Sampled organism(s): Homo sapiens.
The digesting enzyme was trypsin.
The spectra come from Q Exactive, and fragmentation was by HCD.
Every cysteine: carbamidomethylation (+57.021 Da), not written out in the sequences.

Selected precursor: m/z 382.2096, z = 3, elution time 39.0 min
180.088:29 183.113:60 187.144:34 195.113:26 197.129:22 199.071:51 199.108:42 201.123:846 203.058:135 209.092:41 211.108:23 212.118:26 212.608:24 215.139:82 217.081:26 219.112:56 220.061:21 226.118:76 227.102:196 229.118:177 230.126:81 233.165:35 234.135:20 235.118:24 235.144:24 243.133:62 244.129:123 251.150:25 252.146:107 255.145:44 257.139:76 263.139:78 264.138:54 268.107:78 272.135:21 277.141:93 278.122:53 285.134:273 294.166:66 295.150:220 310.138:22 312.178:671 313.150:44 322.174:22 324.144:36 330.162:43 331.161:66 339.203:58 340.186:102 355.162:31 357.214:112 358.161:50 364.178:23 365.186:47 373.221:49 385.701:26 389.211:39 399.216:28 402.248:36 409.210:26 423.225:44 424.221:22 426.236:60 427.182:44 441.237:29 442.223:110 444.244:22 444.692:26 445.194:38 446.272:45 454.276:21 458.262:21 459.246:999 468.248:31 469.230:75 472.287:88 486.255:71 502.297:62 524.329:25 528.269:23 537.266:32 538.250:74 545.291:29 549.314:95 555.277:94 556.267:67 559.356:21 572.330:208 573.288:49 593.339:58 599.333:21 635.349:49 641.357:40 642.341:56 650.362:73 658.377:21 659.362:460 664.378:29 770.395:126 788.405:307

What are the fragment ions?
y(2) at 312.178; y(3) at 459.246; y(3)++ at 230.126; y(4) at 572.330; y(5) at 659.362; y(6) at 788.405; b(2) at 244.129; b(3) at 357.214; b(4) at 486.255; b(5) at 573.288; y(2)-H2O at 294.166; y(2)-NH3 at 295.150; y(3)-H2O at 441.237; y(3)-NH3 at 442.223; y(5)-H2O at 641.357; y(5)-NH3 at 642.341; y(6)-H2O at 770.395; y(6)-H2O++ at 385.701; b(2)-H2O at 226.118; b(2)-NH3 at 227.102; b(3)-H2O at 339.203; b(3)-NH3 at 340.186; b(4)-H2O at 468.248; b(4)-NH3 at 469.230; b(4)-NH3++ at 235.118; b(5)-H2O at 555.277; b(5)-NH3 at 556.267; a(4) at 458.262; a(5) at 545.291; int(SL-H2O) at 183.113; int(ES-H2O) at 199.071; int(SL) at 201.123; int(LE-CO) at 215.139; int(ES) at 217.081; int(DL) at 229.118; int(LE) at 243.133; int(FH-CO) at 257.139; int(FH) at 285.134; int(DLE) at 358.161; int(DLES) at 445.194

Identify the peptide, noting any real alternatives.
- KDLESLFHR (prob. 99%)